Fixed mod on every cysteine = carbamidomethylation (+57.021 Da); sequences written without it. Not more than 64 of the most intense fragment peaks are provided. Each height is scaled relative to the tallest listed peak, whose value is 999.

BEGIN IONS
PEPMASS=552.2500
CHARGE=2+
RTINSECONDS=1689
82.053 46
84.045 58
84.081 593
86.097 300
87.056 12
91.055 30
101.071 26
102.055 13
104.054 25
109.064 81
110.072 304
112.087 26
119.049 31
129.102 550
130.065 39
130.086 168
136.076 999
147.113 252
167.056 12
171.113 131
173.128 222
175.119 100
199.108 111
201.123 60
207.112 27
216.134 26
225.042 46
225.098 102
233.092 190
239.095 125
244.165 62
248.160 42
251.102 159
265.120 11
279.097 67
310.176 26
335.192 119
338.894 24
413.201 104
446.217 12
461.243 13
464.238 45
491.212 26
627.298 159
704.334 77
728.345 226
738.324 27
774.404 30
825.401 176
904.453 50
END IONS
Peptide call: YDPTYESTK
Confidence: confident
Alternatives: nothing close
Calculated mass: 1102.4819 Da; Explained intensity: 65%; Backbone bonds with an ion: 7 of 8; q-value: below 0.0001; Species: Arabidopsis thaliana; Neutral mass: 1102.485 Da; Order not fixed by the main ion series: Y1-D2
Assigned peaks: immonium E-H2O (84.045), immonium K-NH3 (84.081), immonium E (102.055), y1-H2O (129.102), y1-NH3 (130.086), immonium Y (136.076), y1 (147.113), int(PT-CO) (171.113), int(PT) (199.108), y2 (248.160), a2 (251.102), int(TY) (265.120), b2 (279.097), y3 (335.192), y7++ (413.201), y4 (464.238), int(PTYE) (491.212), y5 (627.298), y6 (728.345), y7 (825.401)

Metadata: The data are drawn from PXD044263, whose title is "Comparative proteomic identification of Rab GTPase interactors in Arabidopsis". The origin of the sample is Arabidopsis thaliana. Conditions of this sample: strain: Col-0; material: roots; treatment: naphthyl acetic acid; dose: 5 µM; time: 3 days after treatment (17 days growth); medium: 0.3x Murashige and Skoog, 1% sucrose, liquid; extract: anti-GFP co-immunoprecipitation of crosslinked microsomes. Digestion was done with trypsin. These spectra were measured on Q Exactive.